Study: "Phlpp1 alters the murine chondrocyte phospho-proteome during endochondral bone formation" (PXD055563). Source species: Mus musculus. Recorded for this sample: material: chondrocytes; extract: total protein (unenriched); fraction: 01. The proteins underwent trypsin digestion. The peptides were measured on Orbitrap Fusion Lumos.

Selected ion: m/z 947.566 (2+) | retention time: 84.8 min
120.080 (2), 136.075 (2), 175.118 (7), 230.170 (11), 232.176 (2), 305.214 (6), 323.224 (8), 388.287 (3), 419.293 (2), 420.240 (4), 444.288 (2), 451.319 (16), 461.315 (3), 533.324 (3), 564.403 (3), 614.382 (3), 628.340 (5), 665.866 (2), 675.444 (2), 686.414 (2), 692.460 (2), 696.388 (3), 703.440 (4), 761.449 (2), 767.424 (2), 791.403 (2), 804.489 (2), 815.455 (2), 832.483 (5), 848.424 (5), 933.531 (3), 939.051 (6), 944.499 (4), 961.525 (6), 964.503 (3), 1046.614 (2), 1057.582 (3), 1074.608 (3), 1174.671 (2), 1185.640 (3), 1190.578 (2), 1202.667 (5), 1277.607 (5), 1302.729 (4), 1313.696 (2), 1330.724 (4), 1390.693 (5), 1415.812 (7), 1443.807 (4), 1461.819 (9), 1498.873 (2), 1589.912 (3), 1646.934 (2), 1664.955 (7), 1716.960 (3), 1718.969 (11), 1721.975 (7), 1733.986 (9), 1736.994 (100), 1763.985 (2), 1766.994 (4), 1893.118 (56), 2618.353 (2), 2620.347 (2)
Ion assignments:
- 451.319: y1
- 564.403: y2
- 692.460: y3
- 461.315: b1
- 703.440: b3
- 832.483: b4
- 961.525: b5
- 1074.608: b6
- 1202.667: b7
- 1330.724: b8
- 665.866: b8++
- 1443.807: b9
- 1174.671: y7-NH3
- 1302.729: y8-H2O
- 1415.812: y9-H2O
- 686.414: b3-NH3
- 815.455: b4-NH3
- 944.499: b5-NH3
- 1057.582: b6-NH3
- 1185.640: b7-NH3
- 1313.696: b8-NH3
- 675.444: a3
- 804.489: a4
- 933.531: a5
- 1046.614: a6
- 939.051: p-NH3++
- 305.214: intact tag
Interpretation: [TMTpro]-RLEEELQQLK[TMTpro]
Conf.: confident
Calculated mass: 1893.1181 Da; Intensity explained: 27%; Species: Mus musculus